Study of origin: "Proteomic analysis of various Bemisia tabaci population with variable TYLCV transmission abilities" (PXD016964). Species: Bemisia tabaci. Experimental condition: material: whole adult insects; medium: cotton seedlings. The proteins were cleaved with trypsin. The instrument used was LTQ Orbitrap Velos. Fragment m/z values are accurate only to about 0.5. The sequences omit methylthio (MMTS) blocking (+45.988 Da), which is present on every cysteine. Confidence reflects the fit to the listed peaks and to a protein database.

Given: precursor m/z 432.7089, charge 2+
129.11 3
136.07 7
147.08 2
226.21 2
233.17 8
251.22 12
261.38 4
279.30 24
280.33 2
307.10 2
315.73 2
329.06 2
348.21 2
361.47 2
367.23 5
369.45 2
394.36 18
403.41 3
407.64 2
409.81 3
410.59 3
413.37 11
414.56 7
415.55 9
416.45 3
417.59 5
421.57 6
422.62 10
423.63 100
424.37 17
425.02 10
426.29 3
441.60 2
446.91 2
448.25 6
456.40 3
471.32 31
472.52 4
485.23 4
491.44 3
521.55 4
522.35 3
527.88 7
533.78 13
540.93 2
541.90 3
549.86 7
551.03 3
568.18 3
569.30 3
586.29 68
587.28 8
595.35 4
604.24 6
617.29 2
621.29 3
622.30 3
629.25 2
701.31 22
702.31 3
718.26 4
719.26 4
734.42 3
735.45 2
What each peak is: {"y1": 147.08, "y4": 471.32, "y5": 586.29, "y6": 701.31, "b2": 279.30, "b5": 604.24, "b6": 718.26, "y1-H2O": 129.11, "y5-NH3": 569.30, "a2": 251.22, "parent-H2O 2+": 423.63, "y5 13C": 587.28, "y6 13C": 702.31}
ID: YDDPLNK, 0.99
PTMs: none; Monoisotopic mass: 863.4025 Da; Matched intensity: 54%; Bond coverage: 5 of 6; From protein: Malic enzyme (BEMITA_LOCUS8303, A0A9P0F2S2); Taxon: Bemisia tabaci